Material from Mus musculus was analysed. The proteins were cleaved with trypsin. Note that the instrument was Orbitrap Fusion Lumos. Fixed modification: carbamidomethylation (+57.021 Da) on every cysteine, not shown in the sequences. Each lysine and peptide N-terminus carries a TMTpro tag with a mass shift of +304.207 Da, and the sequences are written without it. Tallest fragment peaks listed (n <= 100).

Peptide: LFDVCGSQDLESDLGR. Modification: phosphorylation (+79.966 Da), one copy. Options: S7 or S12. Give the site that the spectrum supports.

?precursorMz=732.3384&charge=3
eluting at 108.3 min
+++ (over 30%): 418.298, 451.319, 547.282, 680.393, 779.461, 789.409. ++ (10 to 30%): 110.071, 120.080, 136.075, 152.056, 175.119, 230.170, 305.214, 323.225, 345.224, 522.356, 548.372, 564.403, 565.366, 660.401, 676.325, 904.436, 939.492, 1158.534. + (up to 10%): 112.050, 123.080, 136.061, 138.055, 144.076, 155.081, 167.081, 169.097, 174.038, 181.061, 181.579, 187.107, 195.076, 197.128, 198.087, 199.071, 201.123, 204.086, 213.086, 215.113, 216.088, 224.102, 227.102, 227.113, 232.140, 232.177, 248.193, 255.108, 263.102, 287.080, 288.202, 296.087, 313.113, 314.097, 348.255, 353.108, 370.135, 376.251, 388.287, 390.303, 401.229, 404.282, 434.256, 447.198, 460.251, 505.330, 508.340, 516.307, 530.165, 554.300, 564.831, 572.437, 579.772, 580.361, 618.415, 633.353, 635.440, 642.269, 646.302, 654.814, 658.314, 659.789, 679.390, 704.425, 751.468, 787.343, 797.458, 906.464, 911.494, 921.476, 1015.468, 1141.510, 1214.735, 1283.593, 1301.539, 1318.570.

Looking at y5 at 547.282, y6 at 676.325 and y7 at 789.409, the match is with S7, not with S12. S7 carries the modification: LFDVCGS[Phospho]QDLESDLGR.

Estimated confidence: almost certain, 99%
Annotation:
ion	m/z
y1	175.119
y2	232.140
y3	345.224
y4	460.251
y5	547.282
y6	676.325
y7	789.409
y8	904.436
b1	418.298
b2	565.366
b3	680.393
b4	779.461
b5	939.492
y2-NH3	215.113
y6-H2O	658.314
y9-NH3	1015.468
y11-H3PO4	1158.534
y11-H3PO4^2	579.772
y12-H3PO4	1318.570
y12-H3PO4^2	659.789
b5-H2O	921.476
a1	390.303
a4	751.468
a5	911.494
internal FD	263.102
Imm-F	120.080
whole tag	305.214